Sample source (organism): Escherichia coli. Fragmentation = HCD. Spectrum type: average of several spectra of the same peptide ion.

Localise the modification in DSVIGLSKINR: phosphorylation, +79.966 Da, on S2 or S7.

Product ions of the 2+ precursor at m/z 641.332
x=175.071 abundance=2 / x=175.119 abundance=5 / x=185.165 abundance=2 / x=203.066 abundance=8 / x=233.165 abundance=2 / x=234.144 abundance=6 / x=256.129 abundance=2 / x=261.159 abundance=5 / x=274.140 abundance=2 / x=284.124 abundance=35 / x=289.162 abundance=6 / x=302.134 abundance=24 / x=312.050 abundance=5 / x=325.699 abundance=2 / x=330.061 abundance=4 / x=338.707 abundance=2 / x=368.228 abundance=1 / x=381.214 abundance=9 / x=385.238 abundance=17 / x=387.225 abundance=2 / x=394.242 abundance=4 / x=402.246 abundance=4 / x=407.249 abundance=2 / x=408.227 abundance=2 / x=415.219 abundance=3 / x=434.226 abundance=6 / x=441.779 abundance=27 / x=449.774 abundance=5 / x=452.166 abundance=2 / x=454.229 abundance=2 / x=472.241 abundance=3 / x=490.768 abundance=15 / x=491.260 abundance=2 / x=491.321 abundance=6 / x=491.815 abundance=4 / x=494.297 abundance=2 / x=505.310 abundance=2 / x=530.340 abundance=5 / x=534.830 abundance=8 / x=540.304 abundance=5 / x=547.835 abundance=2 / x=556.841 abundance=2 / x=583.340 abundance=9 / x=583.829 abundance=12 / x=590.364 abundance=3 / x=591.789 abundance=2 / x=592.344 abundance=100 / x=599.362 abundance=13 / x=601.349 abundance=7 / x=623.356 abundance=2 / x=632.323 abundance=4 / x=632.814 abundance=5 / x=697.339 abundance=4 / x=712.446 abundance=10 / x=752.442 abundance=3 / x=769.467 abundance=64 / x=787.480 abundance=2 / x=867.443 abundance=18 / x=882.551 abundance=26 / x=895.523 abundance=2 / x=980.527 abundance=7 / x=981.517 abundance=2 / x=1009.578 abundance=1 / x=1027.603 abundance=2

The signal assigned to b3 at 302.134, y8^2+ at 490.768 and y7 at 867.443 is compatible with S7 and not with S2. With the modification at S7, the peptide reads DSVIGLS[+79.9663]KINR.

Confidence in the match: 0.99
Fragment assignments: 175.071 (a2) | 175.119 (y1) | 203.066 (b2) | 274.140 (a3) | 284.124 (b3-H2O) | 289.162 (y2) | 302.134 (b3) | 385.238 (y7-H3PO4^2+) | 387.225 (a4) | 402.246 (y3) | 415.219 (b4) | 434.226 (y7^2+) | 441.779 (y8-H3PO4^2+) | 454.229 (b5-H2O) | 472.241 (b5) | 490.768 (y8^2+) | 530.340 (y4) | 534.830 (y10-H3PO4^2+) | 540.304 (y9^2+) | 592.344 (prec-H3PO4^2+) | 599.362 (y5-H3PO4) | 632.323 (prec-H2O^2+) | 632.814 (prec-NH3^2+) | 697.339 (y5) | 712.446 (y6-H3PO4) | 769.467 (y7-H3PO4) | 867.443 (y7) | 882.551 (y8-H3PO4) | 895.523 (b9-H3PO4) | 980.527 (y8) | 981.517 (y8 13C)